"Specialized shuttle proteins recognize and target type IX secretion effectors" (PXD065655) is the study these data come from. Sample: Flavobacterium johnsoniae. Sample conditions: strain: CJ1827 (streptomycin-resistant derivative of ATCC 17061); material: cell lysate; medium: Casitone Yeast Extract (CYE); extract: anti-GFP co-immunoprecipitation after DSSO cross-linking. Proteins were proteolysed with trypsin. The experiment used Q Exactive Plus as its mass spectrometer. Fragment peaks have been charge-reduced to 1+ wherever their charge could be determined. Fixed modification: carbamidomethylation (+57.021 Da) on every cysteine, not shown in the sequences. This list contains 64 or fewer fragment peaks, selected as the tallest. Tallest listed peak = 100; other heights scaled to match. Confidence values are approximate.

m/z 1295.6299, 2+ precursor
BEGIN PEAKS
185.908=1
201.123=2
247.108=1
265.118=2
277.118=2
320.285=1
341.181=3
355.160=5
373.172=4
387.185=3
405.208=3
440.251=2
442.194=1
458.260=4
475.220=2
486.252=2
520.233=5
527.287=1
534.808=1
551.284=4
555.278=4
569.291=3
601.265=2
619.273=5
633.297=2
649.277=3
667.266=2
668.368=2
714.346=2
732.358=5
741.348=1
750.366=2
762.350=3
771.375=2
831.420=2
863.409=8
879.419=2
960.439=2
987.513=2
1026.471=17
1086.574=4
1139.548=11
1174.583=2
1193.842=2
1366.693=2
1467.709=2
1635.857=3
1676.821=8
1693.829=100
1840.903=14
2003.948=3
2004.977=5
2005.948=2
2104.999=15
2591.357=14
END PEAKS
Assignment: EVSGITYFPETNIIYTLEDSGNK [confident]
Theoretical neutral mass: 2589.2486 Da
Precursor error: -1.3 ppm
Share of listed intensity explained: 76%
Protein's organism: Flavobacterium johnsoniae
Fragment annotation: 201.123 is a(2), 247.108 is int. TY-18, 265.118 is int. TY, 355.160 is b(4)-18, 373.172 is b(4), 405.208 is y(4), 442.194 is int. PETN, 458.260 is a(5), 475.220 is int. FPET, 486.252 is b(5), 520.233 is y(5), 555.278 is int. PETNI, 569.291 is b(6)-18, 649.277 is y(6), 732.358 is b(7)-18, 750.366 is b(7), 762.350 is y(7), 863.409 is y(8), 879.419 is b(8)-18, 1026.471 is y(9), 1139.548 is y(10), 1366.693 is y(12), 1467.709 is y(13), 1676.821 is y(15)-17, 1693.829 is y(15), 1840.903 is y(16), 2003.948 is y(17), 2104.999 is y(18)